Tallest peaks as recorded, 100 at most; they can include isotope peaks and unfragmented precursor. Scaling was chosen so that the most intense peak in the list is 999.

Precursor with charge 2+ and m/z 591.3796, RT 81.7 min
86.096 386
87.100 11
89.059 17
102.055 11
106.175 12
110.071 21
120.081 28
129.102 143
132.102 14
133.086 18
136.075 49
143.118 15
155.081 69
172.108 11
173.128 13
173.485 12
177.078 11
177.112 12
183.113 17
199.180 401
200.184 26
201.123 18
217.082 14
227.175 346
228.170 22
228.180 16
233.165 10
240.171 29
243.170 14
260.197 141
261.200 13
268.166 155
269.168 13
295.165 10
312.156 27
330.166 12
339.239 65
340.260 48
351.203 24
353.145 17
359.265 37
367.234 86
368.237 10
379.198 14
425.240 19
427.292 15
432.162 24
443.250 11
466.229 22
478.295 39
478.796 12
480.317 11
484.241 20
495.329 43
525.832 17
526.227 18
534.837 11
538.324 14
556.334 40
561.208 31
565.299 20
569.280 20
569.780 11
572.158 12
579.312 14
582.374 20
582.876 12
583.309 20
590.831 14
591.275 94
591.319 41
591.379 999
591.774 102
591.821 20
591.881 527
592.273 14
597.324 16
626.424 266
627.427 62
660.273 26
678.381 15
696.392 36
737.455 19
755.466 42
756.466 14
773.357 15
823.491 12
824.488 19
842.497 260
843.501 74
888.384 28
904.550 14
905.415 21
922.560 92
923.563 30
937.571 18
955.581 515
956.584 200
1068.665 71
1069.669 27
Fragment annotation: 132.102 y1 +L | 260.197 y2 +K | 359.265 y3 +V | 626.424 y6 +PGL | 755.466 y7 +E | 842.497 y8 +S | 955.581 y9 +L | 478.295 y9^2 | 1068.665 y10 +L | 534.837 y10^2 | 227.175 b2 +IL | 340.260 b3 +L | 427.292 b4 +S | 556.334 b5 +E | 823.491 b8 +PGL | 922.560 b9 +V | 525.832 b10^2 +K | 243.170 y2-NH3 | 737.455 y7-H2O | 824.488 y8-H2O | 937.571 y9-H2O | 538.324 b5-H2O | 904.550 b9-H2O | 199.180 a2 | 582.374 precursor-H2O^2 | 591.379 precursor^2 | 155.081 PG internal | 173.128 LS-CO internal | 183.113 LS-H2O internal | 201.123 LS internal | 217.082 SE internal | 228.170 VK internal | 268.166 PGL internal | 312.156 LSE-H2O internal | 330.166 LSE internal | 367.234 PGLV internal | 443.250 LLSE internal | 495.329 PGLVK internal | 86.096 immonium L/I | 102.055 immonium E | 87.100 immonium L/I+i | 200.184 a2+i | 228.180 b2+i | 261.200 y2+i | 269.168 PGL internal+i | 368.237 PGLV internal+i | 478.796 y9^2+i | 582.876 precursor-H2O^2+i | 591.881 precursor^2+i | 627.427 y6+i | 756.466 y7+i | 843.501 y8+i | 923.563 b9+i | 956.584 y9+i | 1069.669 y10+i
Ranking:
1. ILLSEPGLVKL 99%
PTMs: none | Calculated monoisotopic mass: 1180.7431 Da | Error: +1.3 ppm | Intensity explained: 82% | Bonds covered: 8 of 10 | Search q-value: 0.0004 | Protein match: Serine/threonine-protein kinase TAO2 (TAOK2, Q9UL54) | Taxon: Homo sapiens

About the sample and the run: The biological source of the sample is Homo sapiens. Protease digestion: not performed. Instrument: Orbitrap Fusion; fragmentation: HCD.